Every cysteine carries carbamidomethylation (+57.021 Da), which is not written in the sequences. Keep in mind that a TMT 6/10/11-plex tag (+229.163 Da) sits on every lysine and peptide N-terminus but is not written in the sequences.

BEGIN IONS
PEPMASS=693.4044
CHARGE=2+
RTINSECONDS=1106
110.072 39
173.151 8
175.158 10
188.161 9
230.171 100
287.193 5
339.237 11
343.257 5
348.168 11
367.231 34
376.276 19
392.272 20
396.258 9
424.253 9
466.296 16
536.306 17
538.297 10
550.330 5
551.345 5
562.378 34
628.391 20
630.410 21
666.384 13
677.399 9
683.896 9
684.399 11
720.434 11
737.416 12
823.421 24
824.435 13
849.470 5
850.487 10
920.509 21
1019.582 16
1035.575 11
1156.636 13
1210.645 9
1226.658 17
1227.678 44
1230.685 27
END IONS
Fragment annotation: 376.276 = y_1 | 536.306 = y_2 | 720.434 = y_4 | 849.470 = y_5 | 920.509 = y_6 | 1019.582 = y_7 | 367.231 = b_1 | 466.296 = b_2 | 666.384 = b_4 | 737.416 = b_5 | 850.487 = b_6 | 339.237 = a_1 | 684.399 = precursor-H2O^2+ | 110.072 = Imm-H | 230.171 = cleaved tag
Putative peptide: HVAEAICK (99%)
Calculated mass: 1384.7903 Da | Share of listed intensity explained: 48% | Bond coverage: 7 of 7 | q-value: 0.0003 | Neutral mass: 1384.794 Da | Stretches of unproven order: none

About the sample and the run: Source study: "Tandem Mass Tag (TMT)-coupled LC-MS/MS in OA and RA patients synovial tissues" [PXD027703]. Source species: Homo sapiens. Sample details: run type: fraction series; material: synovial tissue; mixed groups: rheumatoid arthritis pools and osteoarthritis pools; extract: high pH reversed-phase peptide fraction. enzyme=trypsin. Instrument: Q Exactive (fragmentation by HCD).